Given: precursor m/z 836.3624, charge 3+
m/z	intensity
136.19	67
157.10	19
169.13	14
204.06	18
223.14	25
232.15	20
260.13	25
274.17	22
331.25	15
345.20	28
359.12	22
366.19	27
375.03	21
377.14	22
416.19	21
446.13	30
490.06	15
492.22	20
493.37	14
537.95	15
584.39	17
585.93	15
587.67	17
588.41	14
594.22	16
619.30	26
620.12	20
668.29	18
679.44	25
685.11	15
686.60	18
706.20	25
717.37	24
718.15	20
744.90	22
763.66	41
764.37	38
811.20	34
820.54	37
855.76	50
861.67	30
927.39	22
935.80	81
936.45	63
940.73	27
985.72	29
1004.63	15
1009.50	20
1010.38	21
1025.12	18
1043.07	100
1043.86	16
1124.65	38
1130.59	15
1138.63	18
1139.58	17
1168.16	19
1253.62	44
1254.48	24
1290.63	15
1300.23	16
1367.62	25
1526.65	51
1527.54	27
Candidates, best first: {"GDSYDVC[Carbamidomethyl]AIC[Carbamidomethyl]LDEYEEGDKLR": "99%"}
Mods: carbamidomethylation on C7 and carbamidomethylation on C10; Chemical formula: C104H159N27O41S2; Calculated monoisotopic mass: 2506.0628 Da; Error: +1.0 ppm; Bond coverage: 14 of 20; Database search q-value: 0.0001; Protein: E3 ubiquitin-protein ligase RNF167 (rnf167, A0A8M2BCW7); Location: 231-251
Fragment ions: 136.19 is Y immonium | 157.10 is y1-H2O | 232.15 is a3 | 260.13 is b3 | 416.19 is y3 | 588.41 is y5 | 717.37 is y6 | 763.66 is y12++ | 820.54 is y13++ | 855.76 is y14++ | 935.80 is y15++ | 985.72 is y16++ | 1009.50 is y8 | 1043.07 is y17++ | 1124.65 is y18++ | 1138.63 is y9 | 1168.16 is y19++ | 1253.62 is y10 | 1526.65 is y12 | 1527.54 is y12 M+1

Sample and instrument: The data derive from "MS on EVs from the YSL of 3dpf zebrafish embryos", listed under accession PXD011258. The sample under study is from Danio rerio. Sample conditions: material: extracellular vesicles. Proteins were digested with trypsin. Tandem mass spectra were obtained on LTQ Orbitrap by means of HCD fragmentation. Fragment masses are of low resolution, good to about 0.5 m/z.